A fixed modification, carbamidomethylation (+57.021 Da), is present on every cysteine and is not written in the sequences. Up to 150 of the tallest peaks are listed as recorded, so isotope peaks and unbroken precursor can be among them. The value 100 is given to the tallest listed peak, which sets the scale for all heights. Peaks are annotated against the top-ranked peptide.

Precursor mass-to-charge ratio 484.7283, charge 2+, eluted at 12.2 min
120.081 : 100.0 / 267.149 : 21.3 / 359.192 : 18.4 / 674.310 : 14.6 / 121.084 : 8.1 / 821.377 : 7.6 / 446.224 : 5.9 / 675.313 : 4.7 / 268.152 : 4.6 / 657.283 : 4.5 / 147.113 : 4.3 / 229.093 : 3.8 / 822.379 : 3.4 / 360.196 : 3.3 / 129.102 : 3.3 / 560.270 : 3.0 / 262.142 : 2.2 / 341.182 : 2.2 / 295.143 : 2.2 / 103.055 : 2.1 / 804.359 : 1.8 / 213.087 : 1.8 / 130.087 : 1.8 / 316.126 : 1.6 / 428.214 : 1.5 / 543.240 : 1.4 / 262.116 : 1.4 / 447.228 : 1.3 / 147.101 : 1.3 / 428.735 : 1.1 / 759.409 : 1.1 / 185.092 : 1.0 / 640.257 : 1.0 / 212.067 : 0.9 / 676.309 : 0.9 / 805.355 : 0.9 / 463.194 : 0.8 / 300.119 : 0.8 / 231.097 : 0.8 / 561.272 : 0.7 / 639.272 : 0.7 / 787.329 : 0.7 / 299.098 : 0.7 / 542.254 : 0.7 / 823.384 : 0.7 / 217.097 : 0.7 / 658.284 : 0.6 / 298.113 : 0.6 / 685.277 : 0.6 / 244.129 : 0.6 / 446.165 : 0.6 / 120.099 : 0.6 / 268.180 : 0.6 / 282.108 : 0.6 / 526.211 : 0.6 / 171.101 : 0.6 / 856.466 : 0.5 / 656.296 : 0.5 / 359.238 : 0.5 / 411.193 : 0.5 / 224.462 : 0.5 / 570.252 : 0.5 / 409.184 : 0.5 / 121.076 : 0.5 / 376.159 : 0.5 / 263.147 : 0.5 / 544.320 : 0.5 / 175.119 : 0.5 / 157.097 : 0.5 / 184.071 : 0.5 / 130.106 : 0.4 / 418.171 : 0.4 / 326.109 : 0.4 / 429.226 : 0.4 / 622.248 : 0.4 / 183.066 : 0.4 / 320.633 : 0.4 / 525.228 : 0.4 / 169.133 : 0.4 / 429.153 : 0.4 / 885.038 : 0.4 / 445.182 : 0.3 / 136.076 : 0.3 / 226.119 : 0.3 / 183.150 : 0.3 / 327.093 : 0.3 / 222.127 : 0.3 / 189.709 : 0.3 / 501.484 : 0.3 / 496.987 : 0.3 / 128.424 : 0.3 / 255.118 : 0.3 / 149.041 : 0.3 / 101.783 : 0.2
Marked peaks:
imm F: 120.081
imm F M+1: 121.084
y1-H2O: 129.102
y1-NH3: 130.087
y1-H2O M+1: 130.106
y1: 147.113
int SP-CO: 157.097
int SP: 185.092
int PD: 213.087
int NN: 229.093
y2-H2O: 244.129
int FN: 262.116
y2: 262.142
y2 M+1: 263.147
a2: 267.149
a2 M+1: 268.152
int SPD-H2O: 282.108
b2: 295.143
int NNS-H2O: 298.113
int SPD: 300.119
int NNS: 316.126
y3-H2O: 341.182
y3: 359.192
y3 M+1: 360.196
int FNN: 376.159
b3: 409.184
y7²⁺: 411.193
y4-H2O: 428.214
y4: 446.224
y4 M+1: 447.228
int FNNS: 463.194
y5-H2O: 542.254
y5-NH3: 543.240
y5: 560.270
y5 M+1: 561.272
y6-H2O: 656.296
y6-NH3: 657.283
y6-NH3 M+1: 658.284
y6: 674.310
y6 M+1: 675.313
y7-NH3: 804.359
y7: 821.377
y7 M+1: 822.379
y7 M+2: 823.384
Top candidate: FFNNSPDK
Probability correct: 0.99
Other candidates: none in contention
Modifications: none | Elemental formula: C44H61N11O14 | Calculated monoisotopic mass: 967.4399 Da | Backbone bonds with an ion: 7 of 7 | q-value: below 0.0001 | Measured neutral mass: 967.442 Da

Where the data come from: Organism of origin: Chlamydomonas reinhardtii. Digestion of the proteins employed trypsin. Fragmentation by HCD; spectra measured on Q Exactive HF.